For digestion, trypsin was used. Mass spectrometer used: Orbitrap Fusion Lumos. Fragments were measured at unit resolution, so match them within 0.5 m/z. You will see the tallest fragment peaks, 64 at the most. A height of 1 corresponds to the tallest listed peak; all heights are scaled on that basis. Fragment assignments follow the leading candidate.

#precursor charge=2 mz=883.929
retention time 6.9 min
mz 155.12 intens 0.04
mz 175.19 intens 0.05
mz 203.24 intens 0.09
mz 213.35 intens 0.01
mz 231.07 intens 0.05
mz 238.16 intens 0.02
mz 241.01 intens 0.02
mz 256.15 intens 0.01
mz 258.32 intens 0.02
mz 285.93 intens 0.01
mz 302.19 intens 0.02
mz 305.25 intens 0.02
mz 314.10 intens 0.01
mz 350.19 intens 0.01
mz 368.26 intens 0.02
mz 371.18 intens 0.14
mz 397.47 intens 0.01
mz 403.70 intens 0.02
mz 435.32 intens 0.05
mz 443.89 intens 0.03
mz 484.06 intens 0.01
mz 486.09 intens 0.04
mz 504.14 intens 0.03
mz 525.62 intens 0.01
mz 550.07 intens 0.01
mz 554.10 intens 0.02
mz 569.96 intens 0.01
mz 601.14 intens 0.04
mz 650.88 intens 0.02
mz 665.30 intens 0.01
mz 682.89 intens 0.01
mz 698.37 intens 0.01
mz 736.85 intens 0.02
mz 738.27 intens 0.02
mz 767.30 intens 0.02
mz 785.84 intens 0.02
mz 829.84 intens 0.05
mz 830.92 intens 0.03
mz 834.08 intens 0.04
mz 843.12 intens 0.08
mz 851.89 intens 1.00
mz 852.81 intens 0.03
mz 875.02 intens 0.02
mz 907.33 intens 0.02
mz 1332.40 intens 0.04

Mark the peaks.
175.19 (y1), 435.32 (y3), 665.30 (y5), 231.07 (b2), 504.14 (b5), 1332.40 (b13), 486.09 (b5-H2O), 203.24 (a2), 875.02 (prec-H2O²⁺)

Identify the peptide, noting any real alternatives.
VMATTGGTNLRDDIM[+15.9949]R, probability 99%